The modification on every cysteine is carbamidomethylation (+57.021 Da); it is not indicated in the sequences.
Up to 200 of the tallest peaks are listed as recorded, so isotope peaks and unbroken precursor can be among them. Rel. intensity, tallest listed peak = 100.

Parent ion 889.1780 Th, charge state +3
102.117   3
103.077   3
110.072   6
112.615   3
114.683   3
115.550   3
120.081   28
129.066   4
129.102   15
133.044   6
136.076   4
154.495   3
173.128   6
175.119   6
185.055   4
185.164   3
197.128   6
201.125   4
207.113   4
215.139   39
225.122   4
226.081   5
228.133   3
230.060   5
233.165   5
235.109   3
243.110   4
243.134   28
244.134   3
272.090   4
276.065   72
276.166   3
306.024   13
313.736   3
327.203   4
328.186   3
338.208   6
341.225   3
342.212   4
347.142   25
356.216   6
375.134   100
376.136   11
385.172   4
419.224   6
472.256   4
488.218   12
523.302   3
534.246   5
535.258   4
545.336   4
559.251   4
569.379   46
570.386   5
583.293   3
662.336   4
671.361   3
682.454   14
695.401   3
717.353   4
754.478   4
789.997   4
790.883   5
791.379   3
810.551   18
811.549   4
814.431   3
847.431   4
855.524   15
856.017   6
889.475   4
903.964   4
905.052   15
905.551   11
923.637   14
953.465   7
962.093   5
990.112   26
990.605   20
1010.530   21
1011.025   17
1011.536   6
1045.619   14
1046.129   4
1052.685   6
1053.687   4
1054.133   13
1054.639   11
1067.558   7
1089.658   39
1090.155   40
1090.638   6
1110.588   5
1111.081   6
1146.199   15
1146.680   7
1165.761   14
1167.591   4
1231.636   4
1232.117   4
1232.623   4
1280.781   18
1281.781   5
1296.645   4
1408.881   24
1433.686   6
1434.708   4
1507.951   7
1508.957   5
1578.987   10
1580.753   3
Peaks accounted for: 375.134 b3 | 276.065 b2 | 569.379 y5 | 1090.155 y20^2+ 13C | 215.139 internal LE-CO | 1089.658 y20^2+ | 243.134 internal LE | 990.112 y18^2+ | 347.142 a3 | 1408.881 y12 | 990.605 y18^2+ 13C | 1280.781 y11 | 810.551 y7 | 1146.199 y21^2+ | 855.524 y15^2+ | 905.052 y16^2+ | 923.637 y8 | 682.454 y6 | 1045.619 y19-NH3^2+ | 1165.761 y10 | 1054.133 y19^2+ | 488.218 b4 | 1054.639 y19^2+ 13C | 905.551 y16^2+ 13C | 376.136 b3 13C | 1578.987 y14 | 1507.951 y13 | 338.208 internal LEI-H2O | 356.216 internal LEI | 1052.685 y9 | 197.128 internal PV | 175.119 y1 | 133.044 a1 | 570.386 y5 13C | 1281.781 y11 13C | 1508.957 y13 13C | 1046.129 y19-NH3^2+ 13C | 1053.687 y9 13C | 811.549 y7 13C | 559.251 b5 | 789.997 y14^2+ | 754.478 y13^2+ | 225.122 internal LE-H2O | 328.186 internal DVI
Candidates, best first:
#1 CDVIAQGIVMAVKDLEIKIPVVVR (confidence 99%)
Modifications: only the fixed ones
Elemental formula: C119H209N31O33S2
Calculated mass: 2664.5071 Da
Error: +1.9 ppm
Intensity explained: 68%
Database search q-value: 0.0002
Taxon: Homo sapiens
Measured neutral mass: 2664.512 Da
Order not shown by the fragments: C1-D2, G7-I8, P20-V23

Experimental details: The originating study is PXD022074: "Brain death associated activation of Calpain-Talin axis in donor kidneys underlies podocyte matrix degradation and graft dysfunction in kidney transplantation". Organism of origin: Homo sapiens. Conditions of this sample: run type: fraction series; material: kidney cortex biopsy, pooled; fraction: gel slice 15. The proteins underwent trypsin digestion. The instrument used was Q Exactive HF.